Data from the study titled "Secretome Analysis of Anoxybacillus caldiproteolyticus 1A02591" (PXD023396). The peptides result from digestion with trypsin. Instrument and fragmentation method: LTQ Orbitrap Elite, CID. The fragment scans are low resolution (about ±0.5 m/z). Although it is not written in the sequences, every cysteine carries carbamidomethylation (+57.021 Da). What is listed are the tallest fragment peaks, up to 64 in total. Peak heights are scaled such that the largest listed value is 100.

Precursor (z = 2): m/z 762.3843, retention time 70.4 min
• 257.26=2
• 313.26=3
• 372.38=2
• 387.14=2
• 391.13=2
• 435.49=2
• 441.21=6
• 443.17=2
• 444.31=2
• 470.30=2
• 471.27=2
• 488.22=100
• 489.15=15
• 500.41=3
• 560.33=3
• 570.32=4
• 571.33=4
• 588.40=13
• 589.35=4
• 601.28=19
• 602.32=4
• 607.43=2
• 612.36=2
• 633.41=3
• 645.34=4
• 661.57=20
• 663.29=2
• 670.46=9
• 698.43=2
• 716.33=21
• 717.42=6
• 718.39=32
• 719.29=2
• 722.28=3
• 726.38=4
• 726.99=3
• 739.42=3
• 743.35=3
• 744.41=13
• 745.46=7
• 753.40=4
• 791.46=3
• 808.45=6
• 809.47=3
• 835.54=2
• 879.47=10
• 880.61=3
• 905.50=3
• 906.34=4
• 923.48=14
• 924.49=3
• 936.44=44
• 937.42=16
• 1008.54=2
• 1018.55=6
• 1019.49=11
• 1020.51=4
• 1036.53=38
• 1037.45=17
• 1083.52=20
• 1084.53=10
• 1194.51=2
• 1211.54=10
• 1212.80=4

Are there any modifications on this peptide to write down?
No modification to report.

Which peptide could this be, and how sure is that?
{"LAQQFGYDIPSER": "90%"}

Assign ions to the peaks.
b3+ 313.26
y3+ 391.13
b4+ 441.21
y4-NH3+ 471.27
y4+ 488.22
y4+ iso1 489.15
a5+ 560.33
b5-H2O+ 570.32
b5-NH3+ 571.33
b5+ 588.40
b5+ iso1 589.35
y5+ 601.28
y5+ iso1 602.32
b6+ 645.34
y11-H2O++ 661.57
y11++ 670.46
y6-H2O+ 698.43
y6+ 716.33
y6+ iso1 717.42
parent-H2O++ 753.40
b7-NH3+ 791.46
b7+ 808.45
b7+ iso1 809.47
y7+ 879.47
y7+ iso1 880.61
b8-H2O+ 905.50
b8-NH3+ 906.34
b8+ 923.48
b8+ iso1 924.49
y8+ 936.44
y8+ iso1 937.42
a9+ 1008.54
b9-H2O+ 1018.55
b9-NH3+ 1019.49
b9-NH3+ iso1 1020.51
b9+ 1036.53
b9+ iso1 1037.45
y9+ 1083.52
y9+ iso1 1084.53
y10-NH3+ 1194.51
y10+ 1211.54

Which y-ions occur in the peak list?
y3, y4, y5, y6, y7, y8, y9, y10 and y11.

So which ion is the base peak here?
m/z 488.22 is y4+: the last 4 residues (PSER), charge 1+.